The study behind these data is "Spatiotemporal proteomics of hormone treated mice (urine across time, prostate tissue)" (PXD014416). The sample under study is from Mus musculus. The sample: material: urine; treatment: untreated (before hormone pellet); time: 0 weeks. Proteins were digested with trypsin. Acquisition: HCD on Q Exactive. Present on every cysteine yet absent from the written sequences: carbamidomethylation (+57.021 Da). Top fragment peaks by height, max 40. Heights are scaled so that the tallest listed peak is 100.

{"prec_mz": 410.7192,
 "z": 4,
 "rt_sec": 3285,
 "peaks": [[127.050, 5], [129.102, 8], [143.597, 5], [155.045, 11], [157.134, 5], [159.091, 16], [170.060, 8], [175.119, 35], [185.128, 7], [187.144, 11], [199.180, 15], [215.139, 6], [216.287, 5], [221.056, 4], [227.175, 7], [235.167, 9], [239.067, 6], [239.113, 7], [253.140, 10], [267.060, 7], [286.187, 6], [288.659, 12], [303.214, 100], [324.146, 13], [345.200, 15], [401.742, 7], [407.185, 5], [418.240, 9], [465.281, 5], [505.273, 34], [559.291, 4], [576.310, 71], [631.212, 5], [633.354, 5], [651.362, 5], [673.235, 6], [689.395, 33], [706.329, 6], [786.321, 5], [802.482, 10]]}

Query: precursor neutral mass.
From (m/z − 1.00728) × 4 we get 1638.848 Da.

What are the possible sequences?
{"NGEWHTIILASDKR": 0.99}

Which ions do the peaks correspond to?
y2-NH3^2: 143.597
b2-NH3: 155.045
internal LA-CO: 157.134
imm W: 159.091
y1: 175.119
internal LA: 185.128
internal TI-CO: 187.144
internal II-CO: 199.180
internal TI: 215.139
internal II: 227.175
internal HT: 239.113
y4^2: 253.140
y2-NH3: 286.187
y5^2: 288.659
y2: 303.214
internal WH: 324.146
y6^2: 345.200
y7^2: 401.742
y3: 418.240
internal HTII: 465.281
y4: 505.273
y5: 576.310
y6: 689.395
y7: 802.482

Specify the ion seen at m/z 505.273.
Assignment for m/z 505.273: y4, i.e. the last 4 residues (SDKR), charge 1+.

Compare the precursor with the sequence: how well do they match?
Theoretical m/z = 410.7192, thus error = -0.1 ppm.

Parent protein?
Major urinary protein 11 (Mup11, P04938), residues 35 to 48; it is shared, with other genes numbering 15.